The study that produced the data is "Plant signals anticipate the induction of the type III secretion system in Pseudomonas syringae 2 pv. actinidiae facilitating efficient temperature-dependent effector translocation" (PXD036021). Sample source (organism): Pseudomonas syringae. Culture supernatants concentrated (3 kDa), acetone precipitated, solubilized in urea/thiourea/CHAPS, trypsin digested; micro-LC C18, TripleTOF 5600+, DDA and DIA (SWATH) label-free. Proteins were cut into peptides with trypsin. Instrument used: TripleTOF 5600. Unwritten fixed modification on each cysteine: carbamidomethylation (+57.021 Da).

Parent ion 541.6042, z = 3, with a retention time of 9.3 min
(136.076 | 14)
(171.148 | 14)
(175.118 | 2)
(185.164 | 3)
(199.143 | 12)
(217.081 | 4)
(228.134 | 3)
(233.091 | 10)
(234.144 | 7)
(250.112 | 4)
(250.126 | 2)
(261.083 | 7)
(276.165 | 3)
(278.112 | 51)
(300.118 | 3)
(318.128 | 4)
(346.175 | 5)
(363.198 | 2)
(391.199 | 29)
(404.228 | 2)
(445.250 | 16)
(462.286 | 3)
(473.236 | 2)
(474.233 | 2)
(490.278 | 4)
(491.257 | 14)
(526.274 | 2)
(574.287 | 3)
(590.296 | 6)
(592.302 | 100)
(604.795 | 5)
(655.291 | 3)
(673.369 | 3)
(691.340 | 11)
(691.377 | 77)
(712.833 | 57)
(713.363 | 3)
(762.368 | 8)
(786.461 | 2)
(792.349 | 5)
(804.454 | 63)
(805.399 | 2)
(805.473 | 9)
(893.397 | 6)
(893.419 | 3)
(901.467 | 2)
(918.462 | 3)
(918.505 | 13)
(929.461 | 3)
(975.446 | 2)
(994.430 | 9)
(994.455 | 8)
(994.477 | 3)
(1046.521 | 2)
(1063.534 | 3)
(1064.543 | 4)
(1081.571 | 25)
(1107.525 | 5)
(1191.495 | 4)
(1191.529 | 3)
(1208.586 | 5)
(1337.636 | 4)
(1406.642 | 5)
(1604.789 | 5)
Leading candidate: VVSETLTTHEYESK, probability 0.99
PTMs: none; Bond coverage: 10 of 13; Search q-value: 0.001; Neutral mass: 1621.791 Da; Residues the ladder does not order: E10-E12, S13-K14
Explained peaks: 136.076 immonium Y, 171.148 a2, 199.143 b2, 234.144 y2, 300.118 internal SET-H2O, 318.128 internal SET, 604.795 y10++, 655.291 y5, 712.833 y12++, 762.368 y13++, 792.349 y6, 893.397 y7, 994.455 y8, 1107.525 y9, 1191.529 y10-NH3, 1208.586 y10, 1337.636 y11, 1406.642 y12-H2O